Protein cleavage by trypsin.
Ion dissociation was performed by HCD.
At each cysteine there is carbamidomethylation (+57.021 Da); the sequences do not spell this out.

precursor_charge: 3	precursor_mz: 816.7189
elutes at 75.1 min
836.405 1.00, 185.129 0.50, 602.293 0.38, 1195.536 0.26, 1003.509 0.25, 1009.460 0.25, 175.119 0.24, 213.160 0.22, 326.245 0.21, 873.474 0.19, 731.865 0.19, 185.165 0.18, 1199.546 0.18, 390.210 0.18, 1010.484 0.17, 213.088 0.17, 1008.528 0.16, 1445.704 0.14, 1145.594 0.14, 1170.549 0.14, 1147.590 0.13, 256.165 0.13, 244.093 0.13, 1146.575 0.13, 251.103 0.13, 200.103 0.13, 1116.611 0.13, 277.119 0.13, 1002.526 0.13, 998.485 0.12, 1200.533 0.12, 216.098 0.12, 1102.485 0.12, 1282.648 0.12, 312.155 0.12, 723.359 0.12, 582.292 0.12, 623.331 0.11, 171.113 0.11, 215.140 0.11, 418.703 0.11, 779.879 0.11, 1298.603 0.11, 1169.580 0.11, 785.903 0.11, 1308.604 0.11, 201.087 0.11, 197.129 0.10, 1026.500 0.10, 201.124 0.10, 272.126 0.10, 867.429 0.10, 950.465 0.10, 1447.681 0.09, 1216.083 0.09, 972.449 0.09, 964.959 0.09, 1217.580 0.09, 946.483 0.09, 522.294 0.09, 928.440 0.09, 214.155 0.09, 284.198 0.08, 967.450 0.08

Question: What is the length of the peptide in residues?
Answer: Number of residues: 21.

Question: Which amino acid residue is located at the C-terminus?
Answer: Arginine, i.e. R.

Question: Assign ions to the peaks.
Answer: 175.119 y1 | 390.210 y3 | 602.293 y5 | 836.405 y7 | 418.703 y7 2+ | 1169.580 y10 | 1298.603 y11 | 1445.704 y12 | 779.879 y13 2+ | 185.129 b2 | 256.165 b3 | 972.449 b17 2+ | 272.126 internal-AAE

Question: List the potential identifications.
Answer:
1. LAAEMMNEIFEGYIPHPDTNR, probability 99%

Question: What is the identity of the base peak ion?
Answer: m/z: 836.405 | Ion: y7 | Description: the last 7 residues (PHPDTNR), charge 1+